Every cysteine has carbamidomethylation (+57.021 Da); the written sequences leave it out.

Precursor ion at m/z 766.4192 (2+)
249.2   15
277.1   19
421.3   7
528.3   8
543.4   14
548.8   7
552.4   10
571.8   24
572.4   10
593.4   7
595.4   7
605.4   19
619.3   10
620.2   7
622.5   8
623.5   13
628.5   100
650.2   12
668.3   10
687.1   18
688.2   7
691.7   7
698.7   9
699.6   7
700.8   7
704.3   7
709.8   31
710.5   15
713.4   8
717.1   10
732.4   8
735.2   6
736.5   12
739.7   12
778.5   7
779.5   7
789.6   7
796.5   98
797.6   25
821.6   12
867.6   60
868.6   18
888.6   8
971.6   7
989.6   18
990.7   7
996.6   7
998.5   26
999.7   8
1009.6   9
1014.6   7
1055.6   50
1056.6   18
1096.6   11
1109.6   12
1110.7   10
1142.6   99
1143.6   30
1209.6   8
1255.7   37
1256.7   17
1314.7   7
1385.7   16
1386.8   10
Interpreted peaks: 543.4: y5; 796.5: y7 +PR; 867.6: y8 +A; 998.5: y9 +M; 1055.6: y10 +G; 528.3: y10++; 1142.6: y11 +S; 571.8: y11++; 1255.7: y12 +I; 628.5: y12++; 709.8: y13++ +Y; 277.1: b2 +IY; 736.5: b7; 989.6: b9 +PR; 1314.7: b12 +PS(fo)L; 1385.7: b13 +A; 778.5: y7-H2O; 779.5: y7-NH3; 971.6: b9-H2O; 249.2: a2; 797.6: y7 isotope; 868.6: y8 isotope; 990.7: b9 isotope; 999.7: y9 isotope; 1056.6: y10 isotope; 1143.6: y11 isotope; 1256.7: y12 isotope; 1386.8: b13 isotope
Matches: {"IYISGMAPRPS(fo)LAK": "strong, 85%", "anything else": "very weak, 15%"}
Modified residues: formylation on S11; Monoisotopic mass: 1530.8228 Da; Precursor mass error: +0.7 ppm; Intensity explained: 70%; Backbone bonds with an ion: 10 of 13; From protein: Vitronectin (VTN, P04004); Residues: 354-367; Neutral mass: 1530.824 Da; Order taken from the database: P8-R9, P10-L12

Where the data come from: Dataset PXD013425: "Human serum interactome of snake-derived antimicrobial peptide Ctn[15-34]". The sample was prepared from Homo sapiens. Proteolysis was carried out with trypsin. MS instrument: LTQ Orbitrap Velos | fragmentation: CID. Fragment m/z values are accurate only to about 0.5.